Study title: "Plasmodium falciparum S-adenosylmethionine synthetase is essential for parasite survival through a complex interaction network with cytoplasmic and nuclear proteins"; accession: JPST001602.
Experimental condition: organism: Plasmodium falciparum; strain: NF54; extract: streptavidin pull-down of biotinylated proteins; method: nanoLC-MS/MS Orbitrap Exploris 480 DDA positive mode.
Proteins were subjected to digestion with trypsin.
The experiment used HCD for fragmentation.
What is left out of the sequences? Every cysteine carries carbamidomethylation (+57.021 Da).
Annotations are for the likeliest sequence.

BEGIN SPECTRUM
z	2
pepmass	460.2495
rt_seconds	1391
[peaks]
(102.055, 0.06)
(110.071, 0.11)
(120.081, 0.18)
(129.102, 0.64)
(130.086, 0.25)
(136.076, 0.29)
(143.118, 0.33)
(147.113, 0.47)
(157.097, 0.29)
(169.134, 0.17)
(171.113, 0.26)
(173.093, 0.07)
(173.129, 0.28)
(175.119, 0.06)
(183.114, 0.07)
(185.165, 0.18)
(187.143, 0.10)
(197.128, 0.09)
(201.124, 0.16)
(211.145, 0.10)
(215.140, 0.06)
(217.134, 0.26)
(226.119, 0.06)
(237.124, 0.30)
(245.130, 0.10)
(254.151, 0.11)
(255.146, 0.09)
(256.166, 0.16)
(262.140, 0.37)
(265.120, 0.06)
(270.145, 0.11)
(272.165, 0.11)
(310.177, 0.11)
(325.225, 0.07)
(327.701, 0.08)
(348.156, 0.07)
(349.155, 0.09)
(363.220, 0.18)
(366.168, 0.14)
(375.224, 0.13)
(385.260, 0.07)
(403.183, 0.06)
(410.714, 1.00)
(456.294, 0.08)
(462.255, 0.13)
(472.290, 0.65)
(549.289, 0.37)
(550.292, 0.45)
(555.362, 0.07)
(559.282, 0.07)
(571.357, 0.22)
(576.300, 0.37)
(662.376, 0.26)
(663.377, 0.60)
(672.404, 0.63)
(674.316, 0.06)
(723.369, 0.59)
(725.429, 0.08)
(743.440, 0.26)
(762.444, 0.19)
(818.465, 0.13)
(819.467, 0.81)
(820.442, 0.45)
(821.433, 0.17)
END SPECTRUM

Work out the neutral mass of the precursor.
M = (m/z − 1.00728) × 2 = 918.484 Da.

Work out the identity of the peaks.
{"147.113": "y1 +K", "262.140": "y2 +D", "375.224": "y3 +L", "576.300": "y5 +SN", "723.369": "y6 +F", "410.714": "y7(2+) +P", "197.128": "b2 +VP", "129.102": "y1-H2O", "130.086": "y1-NH3", "169.134": "a2", "674.316": "int(PFSNLD)", "120.081": "F immonium"}

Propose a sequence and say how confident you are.
VPFSNLDK
Match probability: 99%

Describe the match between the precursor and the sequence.
A theoretical m/z of 460.2478 puts the error at +3.7 ppm.